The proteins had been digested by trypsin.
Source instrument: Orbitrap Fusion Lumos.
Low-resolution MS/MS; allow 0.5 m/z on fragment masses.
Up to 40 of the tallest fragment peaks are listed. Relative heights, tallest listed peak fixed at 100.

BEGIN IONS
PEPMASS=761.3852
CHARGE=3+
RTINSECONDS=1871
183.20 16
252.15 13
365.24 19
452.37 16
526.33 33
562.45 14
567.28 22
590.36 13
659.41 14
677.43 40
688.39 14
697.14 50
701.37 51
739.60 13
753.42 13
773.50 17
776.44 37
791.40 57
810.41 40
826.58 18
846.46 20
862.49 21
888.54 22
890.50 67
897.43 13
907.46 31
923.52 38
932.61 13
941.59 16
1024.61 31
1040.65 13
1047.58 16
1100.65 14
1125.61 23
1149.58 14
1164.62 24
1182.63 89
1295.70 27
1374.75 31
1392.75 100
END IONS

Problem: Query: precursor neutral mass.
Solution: 2281.134 Da, found by subtracting 1.00728 from the m/z and multiplying the difference by 3.

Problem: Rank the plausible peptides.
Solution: GGHIPGASNVPIGTTLNEDGTFK - secure, 99%

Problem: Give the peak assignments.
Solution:
183.20,b4^2
252.15,b3
365.24,b4
452.37,y4
562.45,a7
567.28,y5
590.36,b7
659.41,b8-H2O
677.43,b8
697.14,y13^2
773.50,b9-H2O
791.40,b9
810.41,y7
862.49,a10
890.50,b10
923.52,y8
1024.61,y9
1100.65,b12
1125.61,y10
1164.62,y11-H2O
1182.63,y11
1295.70,y12
1392.75,y13

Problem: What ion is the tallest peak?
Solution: The signal at m/z 1392.75 corresponds to y13, namely the last 13 residues (PIGTTLNEDGTFK), charge 1+.

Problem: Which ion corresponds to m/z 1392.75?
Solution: The signal at m/z 1392.75 corresponds to y13, namely the last 13 residues (PIGTTLNEDGTFK), charge 1+.